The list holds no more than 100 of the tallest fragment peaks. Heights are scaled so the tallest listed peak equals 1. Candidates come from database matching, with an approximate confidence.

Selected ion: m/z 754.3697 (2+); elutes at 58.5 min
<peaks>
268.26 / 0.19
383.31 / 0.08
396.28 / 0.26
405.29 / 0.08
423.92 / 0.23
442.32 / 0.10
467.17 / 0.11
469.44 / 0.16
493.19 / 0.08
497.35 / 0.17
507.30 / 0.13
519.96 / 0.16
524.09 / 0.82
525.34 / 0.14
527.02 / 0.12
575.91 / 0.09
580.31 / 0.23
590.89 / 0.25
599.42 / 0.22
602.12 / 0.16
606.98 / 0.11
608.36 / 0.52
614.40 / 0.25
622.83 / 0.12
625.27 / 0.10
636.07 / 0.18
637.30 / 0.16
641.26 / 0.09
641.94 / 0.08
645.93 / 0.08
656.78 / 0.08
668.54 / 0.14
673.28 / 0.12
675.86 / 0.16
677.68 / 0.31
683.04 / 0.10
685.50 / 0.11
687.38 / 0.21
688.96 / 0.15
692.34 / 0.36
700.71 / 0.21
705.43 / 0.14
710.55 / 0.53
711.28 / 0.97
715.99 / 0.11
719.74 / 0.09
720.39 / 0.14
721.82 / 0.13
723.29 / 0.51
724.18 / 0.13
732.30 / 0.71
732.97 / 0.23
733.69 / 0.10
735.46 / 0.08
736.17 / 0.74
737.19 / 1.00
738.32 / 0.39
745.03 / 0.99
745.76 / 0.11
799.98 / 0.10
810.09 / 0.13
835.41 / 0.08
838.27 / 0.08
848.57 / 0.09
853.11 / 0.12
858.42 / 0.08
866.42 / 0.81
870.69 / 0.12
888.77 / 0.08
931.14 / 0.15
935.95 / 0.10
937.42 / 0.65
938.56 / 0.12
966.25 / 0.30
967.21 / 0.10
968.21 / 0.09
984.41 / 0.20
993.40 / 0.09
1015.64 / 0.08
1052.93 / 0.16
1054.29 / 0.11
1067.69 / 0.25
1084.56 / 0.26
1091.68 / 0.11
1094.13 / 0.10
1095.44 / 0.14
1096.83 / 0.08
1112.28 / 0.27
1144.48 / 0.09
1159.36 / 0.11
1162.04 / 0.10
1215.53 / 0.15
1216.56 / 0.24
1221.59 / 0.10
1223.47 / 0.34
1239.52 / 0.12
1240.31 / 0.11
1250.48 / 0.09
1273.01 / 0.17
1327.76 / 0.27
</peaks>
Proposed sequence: YEMFAQTLQQSR(+6)
Estimated confidence: 99%
Other possibilities: none found
Modifications: a heavy SILAC label on R12
Chemical formula: C59[13C]6H100N18O21S
Theoretical neutral mass: 1506.7232 Da
Error: +1.1 ppm
Backbone bonds with an ion: 8 of 11
Protein's organism: Mus musculus
Neutral mass: 1506.725 Da
Assigned peaks: 268.26 [y(2)]; 396.28 [y(3)]; 524.09 [y(4)]; 738.32 [y(6)]; 866.42 [y(7)]; 937.42 [y(8)]; 1084.56 [y(9)]; 1215.53 [y(10)]; 608.36 [y(10)++]; 423.92 [b(3)]; 641.94 [b(5)]; 984.41 [b(8)]; 1112.28 [b(9)]; 1095.44 [b(9)-NH3]; 1223.47 [b(10)-NH3]; 745.03 [parent-H2O++]; 938.56 [y(8) isotope]

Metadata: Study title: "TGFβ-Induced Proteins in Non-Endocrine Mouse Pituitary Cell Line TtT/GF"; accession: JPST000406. Origin (species): Mus musculus. Recorded for this sample: strain: TtT/GF; material: cultured cells; silac mix: vehicle (light) and TGFβ (heavy); fraction: fraction 11. The digestion used trypsin. The mass spectrometer used for acquisition was LTQ Orbitrap. The fragment scans are low resolution (about ±0.5 m/z).